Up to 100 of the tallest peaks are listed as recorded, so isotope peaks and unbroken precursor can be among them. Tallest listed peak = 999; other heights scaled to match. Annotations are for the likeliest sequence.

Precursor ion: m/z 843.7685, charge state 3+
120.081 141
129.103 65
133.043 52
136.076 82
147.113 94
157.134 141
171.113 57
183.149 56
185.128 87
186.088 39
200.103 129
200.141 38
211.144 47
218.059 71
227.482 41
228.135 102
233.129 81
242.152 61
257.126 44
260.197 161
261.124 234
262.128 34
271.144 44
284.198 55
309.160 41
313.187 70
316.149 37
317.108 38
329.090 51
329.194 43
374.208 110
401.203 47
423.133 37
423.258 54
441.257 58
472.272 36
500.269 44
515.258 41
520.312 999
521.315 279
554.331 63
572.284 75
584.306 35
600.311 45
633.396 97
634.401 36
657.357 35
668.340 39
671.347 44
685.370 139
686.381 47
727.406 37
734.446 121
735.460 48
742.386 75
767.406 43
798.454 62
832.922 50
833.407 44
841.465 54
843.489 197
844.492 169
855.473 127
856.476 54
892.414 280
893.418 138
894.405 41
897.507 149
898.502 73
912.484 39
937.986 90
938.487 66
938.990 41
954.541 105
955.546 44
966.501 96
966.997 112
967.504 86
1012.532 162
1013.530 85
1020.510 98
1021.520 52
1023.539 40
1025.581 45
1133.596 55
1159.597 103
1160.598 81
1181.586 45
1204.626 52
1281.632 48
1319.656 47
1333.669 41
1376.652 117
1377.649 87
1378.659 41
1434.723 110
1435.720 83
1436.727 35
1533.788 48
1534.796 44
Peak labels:
* 120.081 = immonium F
* 129.103 = y(1)-H2O
* 133.043 = immonium C(cam)
* 136.076 = immonium Y
* 147.113 = y(1)
* 157.134 = internal IA-CO
* 171.113 = b(2)
* 183.149 = internal IP-CO
* 185.128 = internal IA
* 186.088 = internal QG
* 200.103 = internal AQ
* 211.144 = internal IP
* 218.059 = internal GC[Carbamidomethyl]
* 228.135 = internal GVA
* 233.129 = internal PY-CO
* 242.152 = internal GIA
* 257.126 = internal AQG
* 260.197 = y(2)
* 261.124 = internal PY
* 262.128 = internal PY isotope
* 284.198 = b(3)
* 313.187 = internal GIAA
* 374.208 = internal IPY
* 423.133 = internal C[Carbamidomethyl]FD
* 423.258 = y(3)
* 520.312 = y(4)
* 521.315 = y(4) isotope
* 554.331 = b(6)
* 633.396 = y(5)
* 634.401 = y(5) isotope
* 668.340 = b(7)-NH3
* 685.370 = b(7)
* 734.446 = y(6)
* 798.454 = b(8)
* 855.473 = b(9)
* 856.476 = b(9) isotope
* 897.507 = y(7)
* 954.541 = b(10)
* 955.546 = b(10) isotope
* 1012.532 = y(8)
* 1013.530 = y(8) isotope
* 1025.581 = b(11)
* 1159.597 = y(9)
* 1160.598 = y(9) isotope
* 1376.652 = y(11)
* 1377.649 = y(11) isotope
* 1378.659 = y(11) 2nd isotope
Top candidate: IGIAAQMLGVAQGC[Carbamidomethyl]FDYTIPYIK, 99%
Precursor mass error: +1.2 ppm
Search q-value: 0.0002
Protein: Short/branched chain specific acyl-CoA dehydrogenase, mitochondrial (ACADSB, Q5EAD4)
Position in protein: 295-317
Taxon: Bos taurus
Neutral mass: 2528.284 Da
Order taken from the database: I1-G2, A4-Q6, G13-C14

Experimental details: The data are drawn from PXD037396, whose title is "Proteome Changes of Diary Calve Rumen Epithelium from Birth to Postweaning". The sample originates from Bos taurus. The proteins were cleaved with trypsin. These are HCD spectra acquired on Q Exactive HF.